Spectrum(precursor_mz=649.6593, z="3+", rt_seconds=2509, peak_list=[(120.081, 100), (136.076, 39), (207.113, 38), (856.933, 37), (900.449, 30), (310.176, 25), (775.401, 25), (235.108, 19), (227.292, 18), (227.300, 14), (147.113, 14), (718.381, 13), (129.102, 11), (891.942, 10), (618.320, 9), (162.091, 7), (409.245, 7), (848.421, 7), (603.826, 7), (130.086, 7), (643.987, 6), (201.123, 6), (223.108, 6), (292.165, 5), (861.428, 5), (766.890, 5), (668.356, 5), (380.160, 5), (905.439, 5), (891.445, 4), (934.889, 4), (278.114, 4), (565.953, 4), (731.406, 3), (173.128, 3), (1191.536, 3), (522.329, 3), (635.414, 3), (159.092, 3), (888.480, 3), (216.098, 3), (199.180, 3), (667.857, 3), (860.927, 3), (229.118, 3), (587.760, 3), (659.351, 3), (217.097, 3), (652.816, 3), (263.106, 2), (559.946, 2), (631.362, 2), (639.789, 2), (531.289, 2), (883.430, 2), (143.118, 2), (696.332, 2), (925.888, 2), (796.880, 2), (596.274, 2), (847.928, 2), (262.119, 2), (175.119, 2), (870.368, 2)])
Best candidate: FSYNTQGRDNELLVYK, very high
Chemical formula: C87H131N23O28
Backbone bonds with an ion: 11 of 15
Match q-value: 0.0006
From protein: Serum amyloid P-component (APCS, P02743)
Residues: 69-84
Taxon: Homo sapiens
Explained peaks: [(120.081, "immonium F"), (129.102, "y1-H2O"), (130.086, "y1-NH3"), (136.076, "immonium Y"), (147.113, "y1"), (207.113, "a2"), (216.098, "NT internal"), (217.097, "b2-H2O"), (235.108, "b2"), (278.114, "YN internal"), (292.165, "y2-H2O"), (310.176, "y2"), (380.160, "b3-H2O"), (409.245, "y3"), (522.329, "y4"), (603.826, "y10^2"), (635.414, "y5"), (643.987, "precursor-NH3^3"), (667.857, "y11^2"), (718.381, "y12^2"), (766.890, "y13-NH3^2"), (775.401, "y13^2"), (847.928, "y14-H2O^2"), (848.421, "y14-NH3^2"), (856.933, "y14^2"), (891.445, "y15-H2O^2"), (900.449, "y15^2")]

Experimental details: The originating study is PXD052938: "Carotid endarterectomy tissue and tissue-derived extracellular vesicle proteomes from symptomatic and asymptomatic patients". Taxon: Homo sapiens. Proteins were subjected to digestion with trypsin. MS instrument: Orbitrap Exploris 480 | fragmentation: HCD.